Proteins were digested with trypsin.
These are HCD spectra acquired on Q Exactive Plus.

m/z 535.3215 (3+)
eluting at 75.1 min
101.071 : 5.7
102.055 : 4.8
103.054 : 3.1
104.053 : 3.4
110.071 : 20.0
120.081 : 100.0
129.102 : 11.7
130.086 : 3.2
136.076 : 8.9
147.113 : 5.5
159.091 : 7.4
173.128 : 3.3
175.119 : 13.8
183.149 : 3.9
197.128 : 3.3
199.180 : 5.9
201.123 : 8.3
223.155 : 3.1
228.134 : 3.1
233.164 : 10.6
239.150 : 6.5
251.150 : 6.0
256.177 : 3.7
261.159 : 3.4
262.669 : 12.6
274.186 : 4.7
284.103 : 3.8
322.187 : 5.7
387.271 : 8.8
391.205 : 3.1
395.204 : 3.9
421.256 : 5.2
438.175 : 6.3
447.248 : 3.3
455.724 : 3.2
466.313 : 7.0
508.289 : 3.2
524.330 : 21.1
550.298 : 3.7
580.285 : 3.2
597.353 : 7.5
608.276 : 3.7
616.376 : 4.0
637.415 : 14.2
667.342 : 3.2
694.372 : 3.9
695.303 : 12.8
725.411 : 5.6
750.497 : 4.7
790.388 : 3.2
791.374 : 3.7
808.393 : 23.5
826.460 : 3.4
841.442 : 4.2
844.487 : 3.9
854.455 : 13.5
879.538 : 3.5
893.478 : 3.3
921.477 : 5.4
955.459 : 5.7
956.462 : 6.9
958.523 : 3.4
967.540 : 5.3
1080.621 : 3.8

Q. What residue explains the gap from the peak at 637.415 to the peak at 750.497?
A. The distance between the peaks is 113.082, which fits the residue mass of leucine or isoleucine (L/I), 113.084.

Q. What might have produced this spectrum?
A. VRPIMQELLHIVR (confident, 99%)

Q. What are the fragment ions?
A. 175.119 y1, 274.186 y2, 387.271 y3, 524.330 y4, 262.669 y4^2+, 637.415 y5, 750.497 y6, 879.538 y7, 256.177 b2, 466.313 b4, 597.353 b5, 725.411 b6, 854.455 b7, 967.540 b8, 1080.621 b9, 239.150 b2-17, 120.081 b2-17^2+, 826.460 a7, 223.155 int. LH-28, 251.150 int. LH, 101.071 imm Q, 102.055 imm E, 104.053 imm M, 110.071 imm H

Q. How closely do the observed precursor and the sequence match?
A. Error +2.2 ppm vs. calculated m/z 535.3203.

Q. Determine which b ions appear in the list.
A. b2, b4, b5, b6, b7, b8 and b9.

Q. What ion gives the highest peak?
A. m/z 120.081 corresponds to b2-17^2+, i.e. the first 2 residues (VR), charge 2+ after loss of ammonia.

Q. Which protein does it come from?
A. Importin-8 (IPO8, O15397), residues 540 to 552.